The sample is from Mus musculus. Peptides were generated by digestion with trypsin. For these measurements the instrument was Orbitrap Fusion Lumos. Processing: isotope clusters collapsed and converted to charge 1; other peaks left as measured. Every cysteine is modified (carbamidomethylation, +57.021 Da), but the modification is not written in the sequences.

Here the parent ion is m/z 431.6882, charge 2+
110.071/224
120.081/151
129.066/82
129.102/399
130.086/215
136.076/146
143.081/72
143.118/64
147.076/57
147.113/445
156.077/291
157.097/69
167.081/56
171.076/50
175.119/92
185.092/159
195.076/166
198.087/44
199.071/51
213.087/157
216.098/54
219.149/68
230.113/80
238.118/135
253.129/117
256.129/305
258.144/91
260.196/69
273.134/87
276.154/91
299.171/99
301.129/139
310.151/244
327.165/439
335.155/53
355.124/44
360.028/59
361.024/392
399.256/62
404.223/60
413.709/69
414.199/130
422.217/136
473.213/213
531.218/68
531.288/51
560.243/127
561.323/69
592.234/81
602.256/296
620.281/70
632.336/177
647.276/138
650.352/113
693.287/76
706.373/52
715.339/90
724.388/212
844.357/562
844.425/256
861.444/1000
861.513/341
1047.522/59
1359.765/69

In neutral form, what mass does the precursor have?
861.362 Da, the result of (m/z minus 1.00728) times 2.

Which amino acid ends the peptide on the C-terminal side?
H (histidine).

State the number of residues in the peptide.
Residue count: 8.

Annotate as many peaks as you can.
110.071 -> H immonium | 136.076 -> Y immonium | 156.077 -> y1 | 198.087 -> b2-H2O | 199.071 -> b2-NH3 | 216.098 -> b2 | 253.129 -> y2 | 310.151 -> y3 | 473.213 -> y4 | 560.243 -> y5 | 592.234 -> b6-H2O | 647.276 -> y6

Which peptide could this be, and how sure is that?
- QSSSYGPH - 0.99

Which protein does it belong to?
Hornerin (HRNR, Q86YZ3, Homo sapiens), residues 554 to 561.

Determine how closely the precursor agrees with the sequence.
We calculate m/z 431.6881, so the error is +0.2 ppm.

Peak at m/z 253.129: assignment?
The peak at m/z 253.129 is y2: the last 2 residues (PH), charge 1+.